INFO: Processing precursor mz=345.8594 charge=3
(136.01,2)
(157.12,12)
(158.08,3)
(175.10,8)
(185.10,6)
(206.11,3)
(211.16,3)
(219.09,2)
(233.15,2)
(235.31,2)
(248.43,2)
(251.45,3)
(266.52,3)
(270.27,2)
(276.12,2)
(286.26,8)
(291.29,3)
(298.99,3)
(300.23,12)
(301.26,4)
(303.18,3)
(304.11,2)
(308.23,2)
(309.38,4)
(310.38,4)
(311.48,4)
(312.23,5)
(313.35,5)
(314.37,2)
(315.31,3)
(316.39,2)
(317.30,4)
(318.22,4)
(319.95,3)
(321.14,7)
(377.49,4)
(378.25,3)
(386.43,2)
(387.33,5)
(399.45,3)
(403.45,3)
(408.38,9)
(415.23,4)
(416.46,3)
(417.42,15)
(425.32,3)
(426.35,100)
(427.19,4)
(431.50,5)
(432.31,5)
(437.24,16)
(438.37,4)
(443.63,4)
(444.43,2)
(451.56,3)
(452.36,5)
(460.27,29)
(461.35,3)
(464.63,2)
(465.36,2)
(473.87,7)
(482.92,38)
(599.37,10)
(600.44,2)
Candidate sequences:
1. ALREEVYR (0.99)
PTMs: none
Monoisotopic mass: 1034.5509 Da
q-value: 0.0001
Order taken from the database: R3-E5, V6-Y7
Labelled peaks:
136.01  Y immonium
157.12  a_2 or y_1-18
175.10  y_1
185.10  b_2
300.23  b_5^2
417.42  y_6-18^2
426.35  y_6^2
437.24  y_3
438.37  y_3 M+1
482.92  y_7^2
599.37  b_5
600.44  b_5 M+1

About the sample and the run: Sample origin: Arabidopsis thaliana. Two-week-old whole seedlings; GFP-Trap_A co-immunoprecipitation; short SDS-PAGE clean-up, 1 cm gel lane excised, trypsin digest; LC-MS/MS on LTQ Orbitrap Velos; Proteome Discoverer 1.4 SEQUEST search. Experimental condition: strain: Col-0; material: whole seedlings; genotype: overexpression of GFP-ΔMRF7 (lacking DUF593); treatment: GFP-Trap pull-down; time: 2 weeks; medium: half-strength MS agar; extract: GFP-Trap co-immunoprecipitate, in-gel trypsin digest. Protease used: trypsin. Acquisition details: instrument LTQ Orbitrap Velos, fragmentation CID. Fragments were measured at unit resolution, so match them within 0.5 m/z.